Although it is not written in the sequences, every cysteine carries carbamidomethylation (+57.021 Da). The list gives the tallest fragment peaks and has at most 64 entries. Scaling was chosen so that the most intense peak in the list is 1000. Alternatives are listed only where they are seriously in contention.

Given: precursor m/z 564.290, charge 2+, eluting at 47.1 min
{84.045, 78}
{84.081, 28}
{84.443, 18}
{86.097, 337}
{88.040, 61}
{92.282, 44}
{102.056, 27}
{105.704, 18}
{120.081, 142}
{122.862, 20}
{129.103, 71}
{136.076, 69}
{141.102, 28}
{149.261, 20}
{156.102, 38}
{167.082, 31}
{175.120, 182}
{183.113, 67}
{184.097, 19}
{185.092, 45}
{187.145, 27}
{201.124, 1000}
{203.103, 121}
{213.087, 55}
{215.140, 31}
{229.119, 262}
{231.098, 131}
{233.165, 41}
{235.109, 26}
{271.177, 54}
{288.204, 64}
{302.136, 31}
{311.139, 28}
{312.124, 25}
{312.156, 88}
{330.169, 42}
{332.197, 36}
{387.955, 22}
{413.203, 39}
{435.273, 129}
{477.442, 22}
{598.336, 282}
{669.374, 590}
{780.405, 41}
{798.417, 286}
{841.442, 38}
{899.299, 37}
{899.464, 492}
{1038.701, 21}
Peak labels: 175.120 y(1), 288.204 y(2), 435.273 y(3), 598.336 y(4), 669.374 y(5), 798.417 y(6), 899.464 y(7), 229.119 b(2), 330.169 b(3), 271.177 y(2)-NH3, 780.405 y(6)-H2O, 312.156 b(3)-H2O, 88.040 a(1), 201.124 a(2), 187.145 internal-LT-CO, 203.103 internal-TE-CO, 213.087 internal-TE-H2O, 215.140 internal-LT, 231.098 internal-TE, 235.109 internal-AY, 302.136 internal-TEA, 311.139 internal-YF, 84.045 E-H2O immonium, 86.097 L/I immonium, 102.056 E immonium, 120.081 F immonium, 136.076 Y immonium
Matches:
- DLTEAYFIR - confident, 99%
Modified residues: none | Chemical formula: C52H78N12O16 | Theoretical neutral mass: 1126.5659 Da | Share of listed intensity explained: 87% | Backbone bonds with an ion: 7 of 8 | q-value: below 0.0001 | Protein's organism: Gibberella zeae | Precursor neutral mass: 1126.565 Da

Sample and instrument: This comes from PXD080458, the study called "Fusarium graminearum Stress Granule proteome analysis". Material from Fusarium graminearum was analysed. Experimental condition: extract: stress granule-enriched fraction. Enzymatic digestion was performed using trypsin. Instrument: Q Exactive.